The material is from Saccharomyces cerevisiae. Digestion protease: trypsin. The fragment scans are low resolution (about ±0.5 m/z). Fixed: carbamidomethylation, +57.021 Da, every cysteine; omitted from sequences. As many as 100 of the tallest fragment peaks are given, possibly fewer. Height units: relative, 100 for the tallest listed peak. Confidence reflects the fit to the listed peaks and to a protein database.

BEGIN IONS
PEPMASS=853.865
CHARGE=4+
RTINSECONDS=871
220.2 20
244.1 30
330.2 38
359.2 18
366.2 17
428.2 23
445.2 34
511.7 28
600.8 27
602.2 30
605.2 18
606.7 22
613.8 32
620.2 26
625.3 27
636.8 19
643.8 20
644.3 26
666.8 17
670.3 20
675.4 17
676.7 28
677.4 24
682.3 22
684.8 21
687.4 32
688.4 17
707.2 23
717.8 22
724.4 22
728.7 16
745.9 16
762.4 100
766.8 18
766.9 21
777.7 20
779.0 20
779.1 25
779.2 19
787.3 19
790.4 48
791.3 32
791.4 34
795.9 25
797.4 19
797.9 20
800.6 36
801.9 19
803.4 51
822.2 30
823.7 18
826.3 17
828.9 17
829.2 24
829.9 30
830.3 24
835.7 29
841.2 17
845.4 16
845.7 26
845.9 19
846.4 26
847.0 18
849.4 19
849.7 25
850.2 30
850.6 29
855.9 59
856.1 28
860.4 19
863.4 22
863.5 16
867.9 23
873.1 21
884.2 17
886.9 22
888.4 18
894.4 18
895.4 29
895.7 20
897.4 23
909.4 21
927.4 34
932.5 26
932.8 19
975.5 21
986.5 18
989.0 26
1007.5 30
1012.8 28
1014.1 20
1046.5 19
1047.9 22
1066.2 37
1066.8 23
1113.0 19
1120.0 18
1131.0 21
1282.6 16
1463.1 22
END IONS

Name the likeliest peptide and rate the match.
ESCNEIDVHPPGKDDLCCIM(+15.99)YTSGSTGEPK - very strong

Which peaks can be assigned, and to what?
y2 244.1
b3-H2O 359.2
b5-H2O 602.2
b5 620.2
y7 675.4
y8 762.4
b7-H2O 830.3
y9-H2O 845.4
p-H2O^4 849.7
y23^3 855.9
y15^2 860.4
y9 863.4
y28^3 1066.2

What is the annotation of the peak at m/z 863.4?
The ion observed at m/z 863.4 is y9. It represents the last 9 residues (TSGSTGEPK), charge 1+.

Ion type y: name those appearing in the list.
y2, y7, y8, y9, y15, y23 and y28.